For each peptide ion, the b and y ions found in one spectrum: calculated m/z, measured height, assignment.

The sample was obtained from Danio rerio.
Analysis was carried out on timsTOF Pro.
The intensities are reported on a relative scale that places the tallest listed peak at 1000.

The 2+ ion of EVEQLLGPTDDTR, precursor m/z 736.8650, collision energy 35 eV
    [987.511, 535] [y9]
    [874.427, 1000] [y8]
    [769.409, 155] [b7]
    [761.342, 811] [y7]
    [712.388, 396] [b6]
    [704.321, 517] [y6]
    [599.304, 604] [b5]
    [486.219, 724] [b4]
    [391.194, 655] [y3]
    [358.161, 483] [b3]
    [276.167, 845] [y2]

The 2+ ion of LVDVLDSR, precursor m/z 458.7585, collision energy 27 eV
    [803.426, 175] [y7]
    [704.357, 1000] [y6]
    [589.330, 218] [y5]
    [490.262, 241] [y4]
    [427.255, 14] [b4]
    [377.178, 86] [y3]
    [328.187, 161] [b3]
    [262.151, 133] [y2]
    [213.160, 19] [b2]

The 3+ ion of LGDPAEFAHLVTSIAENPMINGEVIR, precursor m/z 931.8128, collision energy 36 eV
    [1451.753, 227] [b14]
    [1340.674, 70] [y25++]
    [1254.649, 195] [y23++]
    [1253.618, 305] [b24++]
    [1251.637, 78] [b12]
    [1150.589, 70] [b11]
    [1142.599, 305] [y10]
    [1111.052, 359] [b21++]
    [1054.030, 422] [b20++]
    [1051.521, 70] [b10]
    [1028.556, 305] [y9]
    [997.488, 406] [b19++]
    [997.030, 352] [y18++]
    [938.437, 195] [b9]
    [931.968, 289] [b18++]
    [931.503, 469] [y8]
    [928.501, 406] [y17++]
    [883.441, 641] [b17++]
    [826.420, 156] [b16++]
    [801.378, 86] [b8]
    [800.462, 1000] [y7]
    [771.901, 297] [y14++]
    [761.899, 70] [b15++]
    [730.341, 141] [b7]
    [728.385, 367] [y13++]
    [726.380, 86] [b14++]
    [687.378, 406] [y6]
    [671.843, 422] [y12++]
    [669.838, 180] [b13++]
    [636.324, 492] [y11++]
    [626.322, 430] [b12++]
    [583.272, 258] [b6]
    [575.798, 125] [b11++]
    [573.336, 648] [y5]
    [571.803, 336] [y10++]
    [516.314, 70] [y4]
    [514.781, 109] [y9++]
    [469.722, 562] [b9++]
    [454.230, 148] [b5]
    [387.271, 195] [y3]
    [288.203, 406] [y2]
    [286.140, 430] [b3]

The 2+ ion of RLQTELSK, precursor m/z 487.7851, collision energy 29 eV
    [828.457, 411] [b7]
    [741.425, 363] [b6]
    [705.378, 144] [y6]
    [628.341, 1000] [b5]
    [577.319, 274] [y5]
    [499.299, 281] [b4]
    [476.271, 171] [y4]
    [398.251, 308] [b3]
    [347.229, 233] [y3]
    [270.192, 151] [b2]
    [234.145, 82] [y2]

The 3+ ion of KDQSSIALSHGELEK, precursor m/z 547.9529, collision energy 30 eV
    [1270.664, 74] [y12]
    [1183.632, 141] [y11]
    [1124.569, 123] [b11]
    [983.516, 68] [y9]
    [930.489, 227] [b9]
    [912.479, 374] [y8]
    [843.457, 319] [b8]
    [799.394, 1000] [y7]
    [757.378, 55] [y14++]
    [748.373, 203] [b14++]
    [730.373, 479] [b7]
    [712.362, 497] [y6]
    [683.852, 172] [b13++]
    [659.336, 393] [b6]
    [635.836, 356] [y12++]
    [627.310, 460] [b12++]
    [592.320, 282] [y11++]
    [575.304, 515] [y5]
    [562.788, 613] [b11++]
    [548.803, 227] [y10++]
    [546.252, 479] [b5]
    [534.278, 282] [b10++]
    [518.282, 233] [y4]
    [492.261, 325] [y9++]
    [459.220, 251] [b4]
    [456.743, 178] [y8++]
    [400.201, 699] [y7++]
    [389.239, 221] [y3]
    [372.188, 258] [b3]
    [365.690, 276] [b7++]
    [356.685, 423] [y6++]
    [330.172, 448] [b6++]
    [276.155, 417] [y2]
    [273.630, 356] [b5++]

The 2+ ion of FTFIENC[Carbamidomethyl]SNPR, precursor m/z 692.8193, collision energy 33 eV
    [1136.515, 314] [y9]
    [1113.467, 428] [b9]
    [989.447, 800] [y8]
    [876.363, 1000] [y7]
    [747.320, 1000] [y6]
    [638.318, 157] [b5]
    [633.277, 643] [y5]
    [509.276, 614] [b4]
    [473.247, 557] [y4]
    [396.192, 414] [b3]
    [386.215, 628] [y3]
    [272.172, 329] [y2]

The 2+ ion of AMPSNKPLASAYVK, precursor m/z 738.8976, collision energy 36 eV
    [1330.682, 85] [b13]
    [1274.710, 521] [y12]
    [1231.614, 504] [b12]
    [1177.658, 85] [y11]
    [1090.625, 197] [y10]
    [1068.551, 402] [b11]
    [976.583, 333] [y9]
    [910.482, 291] [b9]
    [848.488, 103] [y8]
    [839.444, 248] [b8]
    [751.435, 214] [y7]
    [726.360, 239] [b7]
    [629.308, 487] [b6]
    [567.314, 573] [y5]
    [501.213, 436] [b5]
    [480.282, 145] [y4]
    [409.245, 470] [y3]
    [387.170, 291] [b4]
    [300.138, 949] [b3]
    [246.181, 974] [y2]
    [203.085, 1000] [b2]

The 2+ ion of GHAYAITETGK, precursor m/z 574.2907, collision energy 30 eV
    [953.494, 450] [y9]
    [944.447, 186] [b9]
    [882.457, 628] [y8]
    [843.400, 186] [b8]
    [719.393, 644] [y7]
    [714.357, 233] [b7]
    [648.356, 295] [y6]
    [613.309, 372] [b6]
    [535.272, 372] [y5]
    [500.225, 271] [b5]
    [434.225, 171] [y4]
    [429.188, 450] [b4]
    [305.182, 1000] [y3]
    [266.125, 566] [b3]
    [204.134, 101] [y2]
    [195.088, 566] [b2]

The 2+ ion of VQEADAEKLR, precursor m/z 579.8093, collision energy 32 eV
    [1059.543, 275] [y9]
    [984.500, 247] [b9]
    [931.484, 758] [y8]
    [802.442, 978] [y7]
    [743.321, 225] [b7]
    [731.405, 698] [y6]
    [616.378, 379] [y5]
    [614.278, 60] [b6]
    [545.341, 297] [y4]
    [543.241, 187] [b5]
    [428.214, 66] [b4]
    [416.298, 1000] [y3]
    [357.177, 539] [b3]
    [288.203, 275] [y2]
    [228.134, 286] [b2]

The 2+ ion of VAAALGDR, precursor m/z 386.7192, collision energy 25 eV
    [673.363, 428] [y7]
    [602.326, 1000] [y6]
    [531.289, 679] [y5]
    [460.251, 423] [y4]
    [347.167, 292] [y3]
    [313.187, 119] [b4]
    [290.146, 333] [y2]
    [242.150, 339] [b3]